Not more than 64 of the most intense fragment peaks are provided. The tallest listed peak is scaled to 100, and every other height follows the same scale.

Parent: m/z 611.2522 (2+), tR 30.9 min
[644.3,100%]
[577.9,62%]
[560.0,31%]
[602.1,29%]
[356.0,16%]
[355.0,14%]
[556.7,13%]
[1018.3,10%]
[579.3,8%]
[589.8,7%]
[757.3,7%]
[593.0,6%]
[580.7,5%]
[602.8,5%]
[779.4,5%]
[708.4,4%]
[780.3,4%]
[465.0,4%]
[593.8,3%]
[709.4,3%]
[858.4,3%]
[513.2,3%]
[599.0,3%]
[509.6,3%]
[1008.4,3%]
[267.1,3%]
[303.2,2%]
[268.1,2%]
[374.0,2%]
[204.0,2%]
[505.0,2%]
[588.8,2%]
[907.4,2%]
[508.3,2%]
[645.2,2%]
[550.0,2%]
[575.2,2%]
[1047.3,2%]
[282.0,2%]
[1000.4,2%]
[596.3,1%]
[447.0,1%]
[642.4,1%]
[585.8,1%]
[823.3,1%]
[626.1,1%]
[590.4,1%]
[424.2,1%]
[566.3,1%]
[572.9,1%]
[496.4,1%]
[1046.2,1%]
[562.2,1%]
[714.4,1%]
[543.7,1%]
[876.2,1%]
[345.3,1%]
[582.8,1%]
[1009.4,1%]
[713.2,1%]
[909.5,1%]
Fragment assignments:
| m/z | ion |
|---|---|
| 303.2 | y2 |
| 644.3 | y5 |
| 757.3 | y6 |
| 858.4 | y7 |
| 1018.3 | y8 |
| 509.6 | y8^2+ |
| 204.0 | b1 |
| 465.0 | b3 |
| 577.9 | b4 |
| 560.0 | b4-H2O |
| 602.1 | precursor-H2O^2+ |
| 645.2 | y5 isotope |
Candidates, best first:
- [Carbamyl]-C[Carbamidomethyl]C[Carbamidomethyl]TLPEDQR | 0.90
Elemental formula: C46H76N16O19S2; Theoretical neutral mass: 1220.4914 Da; Share of listed intensity explained: 63%; Backbone bonds with an ion: 5 of 8; Protein match: Albumin (Alb, P07724); Organism: Mus musculus; Precursor neutral mass: 1220.490 Da; Residues whose order the peaks leave open: P5-D7, Q8-R9

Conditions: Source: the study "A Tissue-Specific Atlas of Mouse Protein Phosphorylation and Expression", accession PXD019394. Sample from Mus musculus. The sample: run type: fraction series; material: testis; extract: phosphopeptides, SCX-IMAC enrichment; fraction: 3. Digestion was done with trypsin. Setup: LTQ Orbitrap, CID. Low-resolution MS/MS; allow 0.5 m/z on fragment masses.